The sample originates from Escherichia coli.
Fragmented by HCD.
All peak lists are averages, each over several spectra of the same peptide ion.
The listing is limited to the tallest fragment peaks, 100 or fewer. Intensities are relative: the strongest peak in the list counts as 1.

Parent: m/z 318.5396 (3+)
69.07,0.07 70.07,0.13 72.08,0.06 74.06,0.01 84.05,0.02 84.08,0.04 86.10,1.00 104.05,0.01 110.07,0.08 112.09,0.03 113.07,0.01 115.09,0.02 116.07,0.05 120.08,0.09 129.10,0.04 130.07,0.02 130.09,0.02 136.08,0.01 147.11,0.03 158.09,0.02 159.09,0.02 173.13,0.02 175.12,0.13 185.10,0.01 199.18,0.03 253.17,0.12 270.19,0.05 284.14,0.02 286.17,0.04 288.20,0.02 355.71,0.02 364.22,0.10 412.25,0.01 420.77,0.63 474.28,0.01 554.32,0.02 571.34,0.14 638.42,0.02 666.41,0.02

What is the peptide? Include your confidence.
ILRPWLR (prob. 0.99)

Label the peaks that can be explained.
- 70.07: Imm-P
- 86.10: Imm-L/I
- 112.09: Imm-R-NH3
- 158.09: y1-NH3
- 159.09: Imm-W
- 175.12: y1
- 199.18: a2
- 270.19: y2-H2O
- 284.14: int. PW
- 286.17: y4^2+
- 288.20: y2
- 355.71: y5-NH3^2+
- 364.22: y5^2+
- 412.25: y6-NH3^2+
- 420.77: y6^2+
- 474.28: y3
- 571.34: y4
- 638.42: a5
- 666.41: b5

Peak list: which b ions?
b5.